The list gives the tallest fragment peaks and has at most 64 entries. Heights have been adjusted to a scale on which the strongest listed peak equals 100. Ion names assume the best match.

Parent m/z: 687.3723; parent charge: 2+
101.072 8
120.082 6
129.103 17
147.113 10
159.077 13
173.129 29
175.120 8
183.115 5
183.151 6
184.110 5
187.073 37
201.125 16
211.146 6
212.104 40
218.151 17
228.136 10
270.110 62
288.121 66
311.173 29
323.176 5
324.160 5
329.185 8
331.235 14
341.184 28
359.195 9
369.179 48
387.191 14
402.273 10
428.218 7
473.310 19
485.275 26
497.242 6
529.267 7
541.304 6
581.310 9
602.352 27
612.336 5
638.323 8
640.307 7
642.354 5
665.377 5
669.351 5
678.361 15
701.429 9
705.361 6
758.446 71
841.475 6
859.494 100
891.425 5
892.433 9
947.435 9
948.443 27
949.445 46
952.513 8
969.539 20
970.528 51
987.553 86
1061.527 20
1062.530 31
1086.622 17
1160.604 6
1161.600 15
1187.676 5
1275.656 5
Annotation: 147.113 y(1) | 218.151 y(2) | 331.235 y(3) | 402.273 y(4) | 473.310 y(5) | 602.352 y(6) | 701.429 y(7) | 758.446 y(8) | 859.494 y(9) | 987.553 y(10) | 1086.622 y(11) | 1187.676 y(12) | 187.073 b(2) | 288.121 b(3) | 387.191 b(4) | 129.103 y(1)-H2O | 201.125 y(2)-NH3 | 841.475 y(9)-H2O | 969.539 y(10)-H2O | 970.528 y(10)-NH3 | 485.275 y(10)-H2O^2 | 270.110 b(3)-H2O | 369.179 b(4)-H2O | 497.242 b(5)-H2O | 159.077 a(2) | 359.195 a(4) | 678.361 precursor-H2O^2 | 228.136 int(VQ) | 311.173 int(TVQ-H2O) | 329.185 int(TVQ) | 101.072 Q immonium
Plausible peptides: {"GETVQTGVEAALAK": 0.99}
Modifications: none
Elemental formula: C58H100N16O22
Theoretical neutral mass: 1372.7198 Da
Error: +7.4 ppm
Bond coverage: 12 of 13
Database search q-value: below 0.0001
Protein: Protein-export membrane protein SecF (secF, A0A4V0YQS6)
Residues: 103-116
Precursor neutral mass: 1372.730 Da
Order not shown by the fragments: G1-E2

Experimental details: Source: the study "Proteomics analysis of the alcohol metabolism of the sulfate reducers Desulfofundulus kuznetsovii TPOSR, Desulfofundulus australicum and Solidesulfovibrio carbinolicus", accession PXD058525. Recorded for this sample: material: cells; genotype: wild type; treatment: electron donor: ethanol; dose: 20 mM; medium: sulfate basal medium with cobalt and vitamin B12; time: mid-exponential phase. Protease used: trypsin. MS instrument: Orbitrap Exploris 480 | fragmentation: HCD.